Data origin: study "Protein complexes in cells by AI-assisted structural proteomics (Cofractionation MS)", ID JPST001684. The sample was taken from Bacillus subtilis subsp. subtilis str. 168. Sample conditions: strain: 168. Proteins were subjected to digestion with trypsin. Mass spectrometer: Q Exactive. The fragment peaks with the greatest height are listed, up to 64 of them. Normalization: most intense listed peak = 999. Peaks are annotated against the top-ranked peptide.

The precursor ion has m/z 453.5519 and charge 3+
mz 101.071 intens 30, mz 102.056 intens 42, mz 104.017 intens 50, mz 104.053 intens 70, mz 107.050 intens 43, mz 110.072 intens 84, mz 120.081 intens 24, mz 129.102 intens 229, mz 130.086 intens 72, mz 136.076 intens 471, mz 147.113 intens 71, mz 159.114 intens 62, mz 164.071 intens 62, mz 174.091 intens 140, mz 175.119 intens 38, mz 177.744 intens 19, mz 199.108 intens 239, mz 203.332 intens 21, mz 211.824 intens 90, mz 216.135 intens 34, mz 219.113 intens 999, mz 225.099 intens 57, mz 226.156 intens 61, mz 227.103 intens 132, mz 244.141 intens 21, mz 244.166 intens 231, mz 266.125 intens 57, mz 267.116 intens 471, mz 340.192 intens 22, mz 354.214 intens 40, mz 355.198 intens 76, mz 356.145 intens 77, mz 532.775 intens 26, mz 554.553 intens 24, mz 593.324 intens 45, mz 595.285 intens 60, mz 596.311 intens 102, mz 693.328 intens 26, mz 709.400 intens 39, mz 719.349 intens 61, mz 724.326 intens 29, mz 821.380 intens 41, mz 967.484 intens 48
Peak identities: 147.11 (y1 +K), 244.17 (y2 +P), 596.31 (y5 +SHQ), 709.40 (y6 +L), 967.48 (y8 +EE), 532.78 (y9++ +P), 129.10 (y1-H2O), 130.09 (y1-NH3), 226.16 (y2-H2O), 354.21 (y3-H2O), 267.12 (a2), 356.15 (int. PEE), 101.07 (imm Q), 102.06 (imm E), 104.05 (imm M), 110.07 (imm H), 136.08 (imm Y)
Sequence: YMPEELSHQPK, probability 99%
PTMs: none; Monoisotopic mass: 1357.6336 Da; Precursor mass error: +0.2 ppm; Matched intensity: 47%; Backbone bonds with an ion: 6 of 10; Protein: Asparagine synthetase [glutamine-hydrolyzing] 1 (asnB, P54420); Taxon: Bacillus subtilis; Measured neutral mass: 1357.634 Da